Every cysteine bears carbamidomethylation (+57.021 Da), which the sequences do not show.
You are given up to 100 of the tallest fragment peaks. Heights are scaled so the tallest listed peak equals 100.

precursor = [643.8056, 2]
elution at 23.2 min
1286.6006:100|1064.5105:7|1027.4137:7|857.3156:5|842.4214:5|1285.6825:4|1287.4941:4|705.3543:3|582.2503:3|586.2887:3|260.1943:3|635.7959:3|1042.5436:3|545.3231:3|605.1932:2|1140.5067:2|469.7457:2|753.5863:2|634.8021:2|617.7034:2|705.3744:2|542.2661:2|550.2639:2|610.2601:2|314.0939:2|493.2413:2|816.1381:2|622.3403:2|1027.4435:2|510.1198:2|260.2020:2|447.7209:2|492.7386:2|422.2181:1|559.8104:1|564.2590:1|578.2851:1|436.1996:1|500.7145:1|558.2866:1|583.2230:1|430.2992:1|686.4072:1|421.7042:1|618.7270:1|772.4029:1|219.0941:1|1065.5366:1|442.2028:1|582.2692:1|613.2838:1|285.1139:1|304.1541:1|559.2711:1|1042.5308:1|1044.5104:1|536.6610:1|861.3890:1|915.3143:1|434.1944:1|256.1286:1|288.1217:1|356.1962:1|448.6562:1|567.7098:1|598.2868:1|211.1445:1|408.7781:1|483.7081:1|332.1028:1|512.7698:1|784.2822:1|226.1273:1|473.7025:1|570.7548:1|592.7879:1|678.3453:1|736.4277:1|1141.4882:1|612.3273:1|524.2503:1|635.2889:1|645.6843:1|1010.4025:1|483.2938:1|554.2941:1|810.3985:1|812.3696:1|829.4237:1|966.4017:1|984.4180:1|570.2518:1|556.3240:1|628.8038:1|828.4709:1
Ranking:
1. DESLHCDGIIK	99%
Elemental formula: C53H87N15O20S
Monoisotopic mass: 1285.5973 Da
Intensity explained: 57%
Organism: Caulobacter vibrioides
Precursor neutral mass: 1285.597 Da
Explained peaks:
260.1943: y2
314.0939: b3-H2O
332.1028: b3
430.2992: y4
448.6562: b8-H2O 2+
469.7457: y8-NH3 2+
512.7698: y9-H2O 2+
545.3231: y5
570.7548: b10 2+
582.2503: b5
586.2887: y10 2+
634.8021: precursor-H2O 2+
635.2889: precursor-NH3 2+
705.3543: y6
842.4214: y7
857.3156: b7
1027.4137: b9
1042.5308: y9
1140.5067: b10
1286.6006: precursor

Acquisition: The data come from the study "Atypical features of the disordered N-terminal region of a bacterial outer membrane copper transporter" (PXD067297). The sample comes from Caulobacter vibrioides NA1000. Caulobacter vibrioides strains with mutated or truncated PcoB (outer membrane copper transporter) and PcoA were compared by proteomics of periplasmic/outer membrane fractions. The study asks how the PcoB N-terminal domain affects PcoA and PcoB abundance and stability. The proteins underwent trypsin digestion. Measured on timsTOF Pro.